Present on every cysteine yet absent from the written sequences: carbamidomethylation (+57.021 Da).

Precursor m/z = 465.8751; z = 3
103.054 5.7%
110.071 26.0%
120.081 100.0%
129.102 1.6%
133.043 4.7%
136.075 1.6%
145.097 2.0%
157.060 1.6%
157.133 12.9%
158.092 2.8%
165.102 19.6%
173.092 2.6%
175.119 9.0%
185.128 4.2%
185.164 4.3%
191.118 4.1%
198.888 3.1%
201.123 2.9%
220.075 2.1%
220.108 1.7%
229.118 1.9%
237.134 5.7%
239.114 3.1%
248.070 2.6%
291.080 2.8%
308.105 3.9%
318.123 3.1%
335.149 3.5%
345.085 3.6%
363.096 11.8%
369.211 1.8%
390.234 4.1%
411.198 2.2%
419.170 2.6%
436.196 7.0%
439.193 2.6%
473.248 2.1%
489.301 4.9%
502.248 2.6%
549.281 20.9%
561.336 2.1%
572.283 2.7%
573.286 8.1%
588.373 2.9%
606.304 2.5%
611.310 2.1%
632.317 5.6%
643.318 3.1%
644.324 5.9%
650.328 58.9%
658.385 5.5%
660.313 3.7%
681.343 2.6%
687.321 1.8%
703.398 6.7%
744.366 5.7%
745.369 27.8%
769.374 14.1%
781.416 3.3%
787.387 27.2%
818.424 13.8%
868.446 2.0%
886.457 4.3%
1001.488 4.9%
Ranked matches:
- FCSDVHTLTCR (0.99)
Calculated monoisotopic mass: 1394.6071 Da
Precursor error: -2.6 ppm
Intensity explained: 64%
Backbone bonds with an ion: 9 of 10
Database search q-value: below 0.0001
Order not fixed by the main ion series: F1-C2
Fragment annotation: 110.071 is imm(H), 120.081 is imm(F), 133.043 is imm(C(cam)), 158.092 is y1-NH3, 175.119 is y1, 220.075 is internal-CS-CO, 237.134 is internal-VH, 239.114 is internal-HT, 248.070 is internal-CS, 308.105 is b2, 318.123 is y2-NH3, 335.149 is y2, 345.085 is internal-CSD-H2O, 363.096 is internal-CSD, 419.170 is y3-NH3, 436.196 is y3, 439.193 is internal-SDVH, 549.281 is y4, 632.317 is y5-H2O, 650.328 is y5, 769.374 is y6-H2O, 787.387 is y6, 868.446 is y7-H2O, 886.457 is y7, 1001.488 is y8
Probably co-isolated: IDDVVSGVK, charge 2, m/z 466.26; its peaks: 229.118 is b2, 390.234 is y4, 489.301 is y5, 588.373 is y6, 703.398 is y7, 818.424 is y8

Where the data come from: organism=Schistosoma mansoni. Recorded for this sample: material: esophageal fragment of adult worm; time: adult, 45 days after mouse infection. The protease here was trypsin. Mass spectrometer used: Q Exactive HF.